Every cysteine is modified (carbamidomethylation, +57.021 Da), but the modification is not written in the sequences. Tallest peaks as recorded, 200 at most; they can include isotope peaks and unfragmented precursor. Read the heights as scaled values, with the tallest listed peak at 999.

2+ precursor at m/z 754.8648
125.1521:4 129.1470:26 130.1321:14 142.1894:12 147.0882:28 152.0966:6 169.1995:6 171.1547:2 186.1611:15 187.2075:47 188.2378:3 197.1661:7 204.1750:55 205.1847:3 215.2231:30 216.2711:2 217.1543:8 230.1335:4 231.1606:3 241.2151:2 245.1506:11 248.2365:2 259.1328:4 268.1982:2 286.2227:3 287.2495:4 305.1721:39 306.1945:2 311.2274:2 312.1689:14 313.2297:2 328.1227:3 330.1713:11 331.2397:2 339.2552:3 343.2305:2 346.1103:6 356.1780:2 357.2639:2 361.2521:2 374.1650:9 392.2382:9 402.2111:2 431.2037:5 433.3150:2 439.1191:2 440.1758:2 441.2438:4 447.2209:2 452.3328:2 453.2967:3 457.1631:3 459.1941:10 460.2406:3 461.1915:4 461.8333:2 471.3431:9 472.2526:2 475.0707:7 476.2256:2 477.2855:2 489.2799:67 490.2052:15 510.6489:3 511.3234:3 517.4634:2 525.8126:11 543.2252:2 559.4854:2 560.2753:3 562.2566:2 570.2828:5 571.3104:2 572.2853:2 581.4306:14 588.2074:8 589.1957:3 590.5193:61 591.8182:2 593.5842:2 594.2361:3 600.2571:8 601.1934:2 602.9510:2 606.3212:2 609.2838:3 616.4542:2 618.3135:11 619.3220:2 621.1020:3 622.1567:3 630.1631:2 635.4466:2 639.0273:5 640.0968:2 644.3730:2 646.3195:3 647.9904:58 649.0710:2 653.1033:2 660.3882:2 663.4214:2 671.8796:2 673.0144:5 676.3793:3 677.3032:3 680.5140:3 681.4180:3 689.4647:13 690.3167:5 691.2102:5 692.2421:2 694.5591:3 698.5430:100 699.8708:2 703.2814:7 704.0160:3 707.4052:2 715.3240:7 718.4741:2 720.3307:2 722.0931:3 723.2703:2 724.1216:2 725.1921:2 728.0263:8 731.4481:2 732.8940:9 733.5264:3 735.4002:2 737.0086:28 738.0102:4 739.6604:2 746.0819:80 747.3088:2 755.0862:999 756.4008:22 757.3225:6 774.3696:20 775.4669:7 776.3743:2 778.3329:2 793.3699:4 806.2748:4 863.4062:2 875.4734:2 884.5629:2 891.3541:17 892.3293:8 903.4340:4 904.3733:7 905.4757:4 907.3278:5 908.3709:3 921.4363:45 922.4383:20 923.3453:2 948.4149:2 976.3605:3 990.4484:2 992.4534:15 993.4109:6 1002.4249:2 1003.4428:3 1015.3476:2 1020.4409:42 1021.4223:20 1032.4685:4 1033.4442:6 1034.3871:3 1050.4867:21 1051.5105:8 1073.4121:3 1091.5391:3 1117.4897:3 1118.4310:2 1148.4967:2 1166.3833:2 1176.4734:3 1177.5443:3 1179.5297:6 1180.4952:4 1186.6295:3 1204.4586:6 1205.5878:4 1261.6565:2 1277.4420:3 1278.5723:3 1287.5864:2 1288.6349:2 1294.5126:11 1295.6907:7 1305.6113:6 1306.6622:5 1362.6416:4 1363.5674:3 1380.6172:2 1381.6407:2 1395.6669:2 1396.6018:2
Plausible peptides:
1. LTDEEFREPSTGK (90%)
Chemical formula: C64H101N17O25; Theoretical neutral mass: 1507.7155 Da; Mass error: -0.3 ppm; Explained intensity: 2%; Bonds covered: 4 of 12; Order not shown by the fragments: L1-D3, E4-R7, E8-T11
Assigned peaks: 330.1713 -> b3+, 618.3135 -> y6+, 1305.6113 -> b11+, 1362.6416 -> b12+, 1003.4428 -> b8-NH3+, 1287.5864 -> b11-H2O+, 619.3220 -> y6+ isotope

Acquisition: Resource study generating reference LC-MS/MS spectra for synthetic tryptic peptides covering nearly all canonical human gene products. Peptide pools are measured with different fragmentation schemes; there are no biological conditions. Experimental condition: run type: standard. Peptides were fragmented with HCD. No biological sample was used; the peptides were synthesised.